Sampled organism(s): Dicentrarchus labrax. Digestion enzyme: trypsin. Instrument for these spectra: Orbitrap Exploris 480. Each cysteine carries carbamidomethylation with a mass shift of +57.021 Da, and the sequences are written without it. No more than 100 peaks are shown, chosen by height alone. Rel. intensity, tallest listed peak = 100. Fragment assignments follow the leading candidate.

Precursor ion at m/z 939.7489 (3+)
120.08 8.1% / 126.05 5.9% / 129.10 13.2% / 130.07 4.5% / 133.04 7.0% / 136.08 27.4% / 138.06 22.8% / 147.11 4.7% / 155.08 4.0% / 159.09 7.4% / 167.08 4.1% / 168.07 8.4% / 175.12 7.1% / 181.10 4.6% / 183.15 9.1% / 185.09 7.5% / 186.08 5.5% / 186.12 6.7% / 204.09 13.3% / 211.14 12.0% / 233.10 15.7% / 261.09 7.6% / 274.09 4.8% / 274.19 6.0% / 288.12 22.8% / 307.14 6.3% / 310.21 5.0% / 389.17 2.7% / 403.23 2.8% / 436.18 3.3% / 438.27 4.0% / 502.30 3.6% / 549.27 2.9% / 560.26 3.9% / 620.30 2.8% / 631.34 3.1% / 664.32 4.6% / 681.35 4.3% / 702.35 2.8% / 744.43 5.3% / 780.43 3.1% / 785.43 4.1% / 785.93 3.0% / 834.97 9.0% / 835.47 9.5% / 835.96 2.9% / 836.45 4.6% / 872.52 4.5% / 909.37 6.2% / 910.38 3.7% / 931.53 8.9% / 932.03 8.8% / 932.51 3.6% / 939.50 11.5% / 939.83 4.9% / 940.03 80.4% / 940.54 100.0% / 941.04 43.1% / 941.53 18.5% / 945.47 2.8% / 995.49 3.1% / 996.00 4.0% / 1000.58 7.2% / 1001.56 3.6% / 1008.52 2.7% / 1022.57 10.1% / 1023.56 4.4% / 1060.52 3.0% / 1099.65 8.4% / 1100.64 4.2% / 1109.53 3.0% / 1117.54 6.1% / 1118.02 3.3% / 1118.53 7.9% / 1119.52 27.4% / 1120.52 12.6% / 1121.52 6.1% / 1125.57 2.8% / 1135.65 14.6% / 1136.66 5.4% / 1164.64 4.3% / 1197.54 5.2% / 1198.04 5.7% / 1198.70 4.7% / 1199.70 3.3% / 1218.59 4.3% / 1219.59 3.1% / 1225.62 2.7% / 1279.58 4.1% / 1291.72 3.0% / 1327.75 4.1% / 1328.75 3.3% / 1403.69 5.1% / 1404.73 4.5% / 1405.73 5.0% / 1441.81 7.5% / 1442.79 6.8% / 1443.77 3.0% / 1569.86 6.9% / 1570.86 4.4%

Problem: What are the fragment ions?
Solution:
147.11  y1
307.14  y2
436.18  y3
549.27  y4
620.30  y5
909.37  y7
1119.52  y9
560.26  y9++
1218.59  y10
1403.69  y12
702.35  y12++
995.49  y17++
1117.54  y19++
1197.54  y20++
261.09  b2
129.10  y1-H2O
233.10  a2
288.12  internal ETG
310.21  internal VPI
133.04  imm. C(cam)
136.08  imm. Y
159.09  imm. W
996.00  y17++ 13C
1120.52  y9 13C
1121.52  y9 13C2
1198.04  y20++ 13C
1219.59  y10 13C

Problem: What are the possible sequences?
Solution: EMYCDETGEWIGKVPICQ[Deamidated]AIECK 0.99

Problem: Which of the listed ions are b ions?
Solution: b2.

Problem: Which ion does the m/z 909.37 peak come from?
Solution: It is y7 at m/z 909.37: the last 7 residues (CQAIECK), charge 1+.

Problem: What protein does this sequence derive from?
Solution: Sushi domain-containing protein (A0A8C4NNZ1), residues 189 to 211.

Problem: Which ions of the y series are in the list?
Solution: y1, y2, y3, y4, y5, y7, y9, y10, y12, y17, y19 and y20.